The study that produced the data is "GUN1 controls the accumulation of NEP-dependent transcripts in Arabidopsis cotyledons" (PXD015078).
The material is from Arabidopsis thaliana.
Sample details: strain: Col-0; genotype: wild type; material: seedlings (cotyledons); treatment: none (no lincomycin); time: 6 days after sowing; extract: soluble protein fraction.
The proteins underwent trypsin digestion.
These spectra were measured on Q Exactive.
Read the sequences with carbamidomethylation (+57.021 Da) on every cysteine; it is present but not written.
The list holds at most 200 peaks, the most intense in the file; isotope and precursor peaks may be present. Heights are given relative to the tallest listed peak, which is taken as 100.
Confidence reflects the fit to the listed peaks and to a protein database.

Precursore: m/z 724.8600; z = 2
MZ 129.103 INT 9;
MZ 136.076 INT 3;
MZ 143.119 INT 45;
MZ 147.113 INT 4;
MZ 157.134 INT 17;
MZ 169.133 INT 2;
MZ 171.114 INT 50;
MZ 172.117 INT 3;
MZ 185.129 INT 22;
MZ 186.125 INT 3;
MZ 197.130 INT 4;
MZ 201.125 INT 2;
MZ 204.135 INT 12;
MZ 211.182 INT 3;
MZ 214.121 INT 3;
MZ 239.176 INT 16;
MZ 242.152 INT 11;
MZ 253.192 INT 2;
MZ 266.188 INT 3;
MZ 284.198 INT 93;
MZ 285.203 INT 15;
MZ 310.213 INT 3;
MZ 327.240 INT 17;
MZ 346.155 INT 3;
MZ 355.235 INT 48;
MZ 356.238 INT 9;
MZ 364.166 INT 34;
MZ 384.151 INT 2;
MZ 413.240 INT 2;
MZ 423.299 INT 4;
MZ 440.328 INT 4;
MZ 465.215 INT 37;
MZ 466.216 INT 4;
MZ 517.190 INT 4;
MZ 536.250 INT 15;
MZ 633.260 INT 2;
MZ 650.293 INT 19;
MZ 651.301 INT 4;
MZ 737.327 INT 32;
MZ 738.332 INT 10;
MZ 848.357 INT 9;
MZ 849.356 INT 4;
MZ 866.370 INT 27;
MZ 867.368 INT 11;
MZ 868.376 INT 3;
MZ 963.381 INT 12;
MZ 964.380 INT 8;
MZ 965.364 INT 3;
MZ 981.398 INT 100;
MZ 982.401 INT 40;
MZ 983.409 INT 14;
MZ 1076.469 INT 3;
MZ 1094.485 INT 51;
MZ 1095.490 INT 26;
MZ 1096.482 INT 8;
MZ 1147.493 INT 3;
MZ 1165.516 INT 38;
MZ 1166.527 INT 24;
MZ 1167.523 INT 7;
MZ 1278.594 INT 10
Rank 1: GILAIDESNATCGK
Assignment confidence: confident
Calculated mass: 1447.6977 Da
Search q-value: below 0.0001
Peak identities: 129.103 = y1-H2O; 143.119 = a2; 147.113 = y1; 157.134 = int(LA-CO); 171.114 = b2; 172.117 = b2 13C; 185.129 = int(LA); 186.125 = y2-H2O; 204.135 = y2; 266.188 = b3-H2O; 284.198 = b3; 285.203 = b3 13C; 327.240 = a4; 346.155 = y3-H2O; 355.235 = b4; 356.238 = b4 13C; 364.166 = y3; 413.240 = int(LAID); 465.215 = y4; 466.216 = y4 13C; 536.250 = y5; 633.260 = y6-NH3; 650.293 = y6; 651.301 = y6 13C; 737.327 = y7; 738.332 = y7 13C; 848.357 = y8-H2O; 849.356 = y8-H2O 13C; 866.370 = y8; 867.368 = y8 13C; 868.376 = y8 13C2; 963.381 = y9-H2O; 964.380 = y9-H2O 13C; 981.398 = y9; 982.401 = y9 13C; 983.409 = y9 13C2; 1076.469 = y10-H2O; 1094.485 = y10; 1095.490 = y10 13C; 1165.516 = y11; 1166.527 = y11 13C; 1167.523 = y11 13C2; 1278.594 = y12